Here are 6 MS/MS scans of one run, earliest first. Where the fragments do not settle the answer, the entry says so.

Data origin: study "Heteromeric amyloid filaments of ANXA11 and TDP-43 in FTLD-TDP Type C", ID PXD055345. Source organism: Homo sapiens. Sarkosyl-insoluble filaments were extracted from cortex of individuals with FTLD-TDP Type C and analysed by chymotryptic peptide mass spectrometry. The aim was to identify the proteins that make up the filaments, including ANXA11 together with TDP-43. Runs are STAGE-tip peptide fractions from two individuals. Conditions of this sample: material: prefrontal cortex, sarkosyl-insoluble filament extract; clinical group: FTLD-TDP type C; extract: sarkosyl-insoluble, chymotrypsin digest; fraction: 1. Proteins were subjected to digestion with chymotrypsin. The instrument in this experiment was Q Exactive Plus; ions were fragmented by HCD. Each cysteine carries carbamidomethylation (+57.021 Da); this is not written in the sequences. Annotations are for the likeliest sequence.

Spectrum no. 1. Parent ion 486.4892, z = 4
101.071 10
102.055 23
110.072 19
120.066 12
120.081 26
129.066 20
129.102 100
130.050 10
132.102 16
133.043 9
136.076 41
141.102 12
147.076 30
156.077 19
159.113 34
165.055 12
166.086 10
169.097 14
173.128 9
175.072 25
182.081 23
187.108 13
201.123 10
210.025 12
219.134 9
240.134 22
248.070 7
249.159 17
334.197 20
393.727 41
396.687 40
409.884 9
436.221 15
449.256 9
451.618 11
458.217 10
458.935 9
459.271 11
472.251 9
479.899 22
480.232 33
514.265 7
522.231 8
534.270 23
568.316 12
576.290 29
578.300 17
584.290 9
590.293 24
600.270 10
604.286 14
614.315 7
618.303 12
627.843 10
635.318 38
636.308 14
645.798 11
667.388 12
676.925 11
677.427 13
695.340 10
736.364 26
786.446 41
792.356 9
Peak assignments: {"y1 +L": 132.10, "y4 +MRD": 534.27, "y5 +T": 635.32, "y6 +T": 736.36, "y10(2+)": 576.29, "y15(3+)": 590.29, "b2 +SS": 175.07, "b7(2+)": 396.69, "b11(2+)": 604.29, "a2": 147.08, "immonium E": 102.06}
Putative peptide: SSSKRMN(+0.98)TGEKTTMRDL
Probability: 85%
Backbone bonds with an ion: 6 of 16

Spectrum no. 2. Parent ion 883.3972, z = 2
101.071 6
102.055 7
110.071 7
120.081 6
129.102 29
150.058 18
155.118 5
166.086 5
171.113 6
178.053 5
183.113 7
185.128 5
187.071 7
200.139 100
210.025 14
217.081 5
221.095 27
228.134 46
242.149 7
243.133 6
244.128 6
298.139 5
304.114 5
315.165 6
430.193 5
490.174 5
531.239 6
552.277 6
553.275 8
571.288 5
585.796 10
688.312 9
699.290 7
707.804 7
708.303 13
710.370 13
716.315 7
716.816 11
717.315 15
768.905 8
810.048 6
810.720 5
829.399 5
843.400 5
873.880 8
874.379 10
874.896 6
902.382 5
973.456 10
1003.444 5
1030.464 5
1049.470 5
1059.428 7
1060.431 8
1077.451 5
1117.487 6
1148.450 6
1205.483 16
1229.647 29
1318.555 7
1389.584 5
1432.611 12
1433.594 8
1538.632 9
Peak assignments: {"y1 +M": 150.06, "y2 +A": 221.10, "b2 +NI": 228.13, "b3 +S": 315.17, "b4 +D": 430.19, "b5 +T": 531.24, "b9": 973.46, "b14": 1432.61, "b14(2+)": 716.82, "b3-NH3": 298.14, "b7-H2O": 699.29, "b14-H2O(2+)": 707.80, "b14-NH3(2+)": 708.30, "a2": 200.14, "parent-NH3(2+)": 874.90, "internal-GL": 171.11, "internal-LA": 185.13, "internal-AD": 187.07, "internal-DT": 217.08, "internal-GLA": 242.15, "internal-DK": 244.13, "internal-SDT": 304.11, "immonium Q": 101.07, "immonium E": 102.06, "b14(2+) iso1": 717.32}
Putative peptide: NISDTADKQGSEEGLAM
Probability: 99%
Backbone bonds with an ion: 8 of 16

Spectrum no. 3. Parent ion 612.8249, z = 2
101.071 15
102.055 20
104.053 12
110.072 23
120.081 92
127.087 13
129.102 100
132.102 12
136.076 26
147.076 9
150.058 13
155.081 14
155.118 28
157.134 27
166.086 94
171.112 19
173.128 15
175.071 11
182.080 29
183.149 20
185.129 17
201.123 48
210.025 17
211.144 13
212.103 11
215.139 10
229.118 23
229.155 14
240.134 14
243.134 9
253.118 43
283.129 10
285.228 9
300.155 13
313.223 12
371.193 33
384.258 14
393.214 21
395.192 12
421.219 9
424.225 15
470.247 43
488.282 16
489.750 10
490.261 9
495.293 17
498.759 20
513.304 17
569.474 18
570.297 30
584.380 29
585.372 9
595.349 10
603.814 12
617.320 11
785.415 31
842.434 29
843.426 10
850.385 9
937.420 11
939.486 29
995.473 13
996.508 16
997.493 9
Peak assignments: {"y1 +L": 132.10, "y4 +ARE": 488.28, "y5 +E": 617.32, "y7 +PA": 785.42, "y7(2+)": 393.21, "y8 +G": 842.43, "y9 +P": 939.49, "y9(2+)": 470.25, "y10 +G": 996.51, "y10(2+)": 498.76, "y2-H2O": 243.13, "y10-H2O(2+)": 489.75, "b6-H2O": 421.22, "parent-NH3(2+)": 603.81, "immonium E": 102.06}
Putative peptide: GGLGPGPAEAREL with an M+1 precursor
Probability: 99%
Backbone bonds with an ion: 7 of 12

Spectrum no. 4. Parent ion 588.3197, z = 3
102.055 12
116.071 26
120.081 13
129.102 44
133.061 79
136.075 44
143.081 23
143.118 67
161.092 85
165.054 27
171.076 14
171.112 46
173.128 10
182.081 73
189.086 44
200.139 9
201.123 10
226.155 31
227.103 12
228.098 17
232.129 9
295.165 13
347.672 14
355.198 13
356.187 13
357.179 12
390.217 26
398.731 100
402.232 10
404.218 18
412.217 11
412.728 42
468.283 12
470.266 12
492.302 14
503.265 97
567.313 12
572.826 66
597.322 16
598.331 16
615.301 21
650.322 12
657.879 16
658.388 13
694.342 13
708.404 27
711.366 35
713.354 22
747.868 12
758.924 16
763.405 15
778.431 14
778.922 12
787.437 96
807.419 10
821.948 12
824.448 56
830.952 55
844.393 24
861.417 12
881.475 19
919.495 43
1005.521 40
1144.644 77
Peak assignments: {"y1 +Y": 182.08, "y6": 650.32, "y7 +I": 763.41, "y9 +GV": 919.50, "y11 +PK": 1144.64, "y11(2+)": 572.83, "y13(2+) +GL": 657.88, "y14(2+) +T": 708.40, "y15(2+) +T": 758.92, "y16(2+) +G": 787.44, "y17(2+) +S": 830.95, "b2 +TS": 189.09, "y16-H2O(2+)": 778.43, "y16-NH3(2+)": 778.92, "y17-H2O(2+)": 821.95, "b2-H2O": 171.08, "b3-H2O": 228.10, "a2": 161.09, "parent(2+)": 881.48, "immonium Y": 136.08}
Putative peptide: TSGTTGLPKGVIRPTGGY with an M+1 precursor
Probability: 99%
Backbone bonds with an ion: 10 of 17

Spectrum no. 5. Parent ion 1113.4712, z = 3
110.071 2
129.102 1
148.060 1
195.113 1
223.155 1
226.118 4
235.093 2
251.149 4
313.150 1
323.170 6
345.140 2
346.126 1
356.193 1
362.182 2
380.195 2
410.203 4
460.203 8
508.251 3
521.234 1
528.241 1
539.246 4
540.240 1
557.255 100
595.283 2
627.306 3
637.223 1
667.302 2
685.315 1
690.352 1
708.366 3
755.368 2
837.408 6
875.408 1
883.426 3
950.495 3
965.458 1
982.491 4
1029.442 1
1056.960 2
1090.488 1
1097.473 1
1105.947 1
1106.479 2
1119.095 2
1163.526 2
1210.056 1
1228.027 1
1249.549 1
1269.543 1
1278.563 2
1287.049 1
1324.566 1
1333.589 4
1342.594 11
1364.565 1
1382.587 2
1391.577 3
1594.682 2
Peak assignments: {"y1 +E": 148.06, "y2 +S": 235.09, "y4 +PQ": 460.20, "y5 +P": 557.26, "y6 +Q": 685.32, "y9 +NET": 1029.44, "b2 +HL": 251.15, "b3 +E": 380.20, "b5 +GA": 508.25, "b6 +S": 595.28, "b7 +L": 708.37, "b8 +E": 837.41, "b9 +L": 950.50, "b20(2+)": 1105.95, "b25(2+)": 1391.58, "y3-H2O": 345.14, "y3-NH3": 346.13, "y5-H2O": 539.25, "y6-H2O": 667.30, "b3-H2O": 362.18, "b7-H2O": 690.35, "b8-H2O(2+)": 410.20, "b15-H3PO4": 1594.68, "b20-H3PO4(2+)": 1056.96, "b22-H3PO4(2+)": 1163.53, "b23-H3PO4(2+)": 1228.03, "b24-H3PO4(2+)": 1278.56, "b25-H3PO4(2+)": 1342.59, "b25-H2O(2+)": 1382.59, "a2": 223.16, "internal-PP": 195.11, "internal-QP": 226.12, "internal-PQS": 313.15, "internal-QPP": 323.17, "immonium H": 110.07}
Putative peptide: HLEGASLELS(+79.97)DDDTESKTSDVNETQPPQSE
Probability: 40%
Runners-up: HLEGASLELSDDDTES(+79.97)KTSDVNETQPPQSE, 30%; HLEGASLELSDDDTESKTS(+79.97)DVNETQPPQSE, 25%
The peaks do not settle the modification site.

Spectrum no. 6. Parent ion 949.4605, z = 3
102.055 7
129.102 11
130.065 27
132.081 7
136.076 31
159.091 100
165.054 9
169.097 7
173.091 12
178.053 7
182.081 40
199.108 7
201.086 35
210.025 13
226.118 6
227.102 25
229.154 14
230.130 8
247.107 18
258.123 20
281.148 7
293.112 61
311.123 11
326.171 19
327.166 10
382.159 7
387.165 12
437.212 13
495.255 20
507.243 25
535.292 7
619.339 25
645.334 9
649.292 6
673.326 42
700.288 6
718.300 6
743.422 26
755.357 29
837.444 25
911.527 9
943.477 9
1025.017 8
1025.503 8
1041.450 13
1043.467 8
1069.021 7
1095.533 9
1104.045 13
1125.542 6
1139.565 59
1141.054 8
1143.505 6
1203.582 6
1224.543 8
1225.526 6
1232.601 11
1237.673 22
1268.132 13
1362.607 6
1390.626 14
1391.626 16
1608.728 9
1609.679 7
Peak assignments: {"y1 +Y": 182.08, "y2 +E": 311.12, "y3 +A": 382.16, "b2(2+) +KK": 129.10, "b7": 743.42, "b13": 1237.67, "b13(2+)": 619.34, "b18(2+)": 837.44, "b20(2+) +PD": 943.48, "b21(2+) +Y": 1025.02, "b23(2+) +SA": 1104.05, "b24(2+) +A": 1139.57, "b25(2+) +W": 1232.60, "b26(2+) +A": 1268.13, "y2-H2O": 293.11, "b23-NH3(2+)": 1095.53, "internal-PA": 169.10, "internal-AE-CO": 173.09, "internal-PT": 199.11, "internal-AE": 201.09, "internal-QP": 226.12, "internal-AW-CO": 230.13, "internal-AW": 258.12, "internal-APTG": 327.17, "internal-WAE": 387.17, "internal-PPGGQ": 437.21, "internal-PAPTGA": 495.26, "immonium E": 102.06, "immonium Y": 136.08, "immonium W": 159.09}
Putative peptide: KKMGQAVPAPTGAPPGGQPDYSAAWAEY with an M+1 precursor
Probability: 90%
Backbone bonds with an ion: 11 of 27